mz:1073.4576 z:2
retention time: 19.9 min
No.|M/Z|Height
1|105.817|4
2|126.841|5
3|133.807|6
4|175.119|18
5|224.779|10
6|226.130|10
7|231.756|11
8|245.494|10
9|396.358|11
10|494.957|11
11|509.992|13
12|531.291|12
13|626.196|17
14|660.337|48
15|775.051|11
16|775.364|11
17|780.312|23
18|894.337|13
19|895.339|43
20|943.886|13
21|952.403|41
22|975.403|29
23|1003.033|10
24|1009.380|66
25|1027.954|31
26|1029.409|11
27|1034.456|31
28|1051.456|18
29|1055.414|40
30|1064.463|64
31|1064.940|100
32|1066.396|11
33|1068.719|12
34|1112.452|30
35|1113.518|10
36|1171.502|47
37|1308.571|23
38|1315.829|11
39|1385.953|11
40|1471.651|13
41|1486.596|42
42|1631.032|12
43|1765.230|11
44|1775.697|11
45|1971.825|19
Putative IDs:
1) LEQSGC(cam)YHHC(cam)VDENIER (firm, 99%)
Share of listed intensity explained: 55%
Ions assigned:
precursor-NH3++: 1064.940
precursor-H2O++: 1064.463
y5: 660.337
y9: 1171.502
b12: 1486.596
y15++: 952.403
y8: 1034.456
b9: 1112.452
b8: 975.403
y10: 1308.571
b16: 1971.825
y1: 175.119
y15-NH3++: 943.886
y11: 1471.651
y4: 531.291
y14: 1775.697
y6: 775.364

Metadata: Sample details: run type: standard. The method of fragmentation was HCD. These are synthetic peptides, not a digest.